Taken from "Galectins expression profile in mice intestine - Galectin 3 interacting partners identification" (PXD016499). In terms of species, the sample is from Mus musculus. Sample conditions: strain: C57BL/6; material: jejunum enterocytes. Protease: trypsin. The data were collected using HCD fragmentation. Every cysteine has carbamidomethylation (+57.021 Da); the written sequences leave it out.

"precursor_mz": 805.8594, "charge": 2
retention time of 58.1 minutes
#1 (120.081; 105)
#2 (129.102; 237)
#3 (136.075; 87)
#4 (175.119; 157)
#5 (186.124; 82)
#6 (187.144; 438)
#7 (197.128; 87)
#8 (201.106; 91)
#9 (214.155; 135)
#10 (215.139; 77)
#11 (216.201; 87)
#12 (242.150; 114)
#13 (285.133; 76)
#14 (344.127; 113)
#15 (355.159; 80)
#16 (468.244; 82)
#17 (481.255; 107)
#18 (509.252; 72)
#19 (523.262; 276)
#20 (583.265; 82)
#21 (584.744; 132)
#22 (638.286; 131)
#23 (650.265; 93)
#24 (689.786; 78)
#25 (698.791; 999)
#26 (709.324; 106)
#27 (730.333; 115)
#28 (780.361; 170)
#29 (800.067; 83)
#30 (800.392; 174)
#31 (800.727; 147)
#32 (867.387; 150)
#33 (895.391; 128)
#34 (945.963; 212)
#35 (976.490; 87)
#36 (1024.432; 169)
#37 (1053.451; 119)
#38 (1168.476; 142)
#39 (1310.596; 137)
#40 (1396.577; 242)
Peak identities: imm F at 120.081, y1+ at 175.119, a2+ at 187.144, b2-H2O+ at 197.128, b2+ at 215.139, int. HF at 285.133, int. PMD at 344.127, y4+ at 583.265, y9++ at 584.744, y10++ at 650.265, y11-H2O++ at 689.786, y11++ at 698.791, y5+ at 730.333, y6+ at 867.387, y8+ at 1053.451, y9+ at 1168.476, y11+ at 1396.577
Matches: {"TIPMDGEHFCFTR": "99%"}
Modified residues: only the fixed ones
Precursor error: +1.6 ppm
Explained intensity: 52%
Cleavages seen: 8 of 12
Organism: Mus musculus
Stretches of unproven order: T1-I2, G6-E7, C10-T12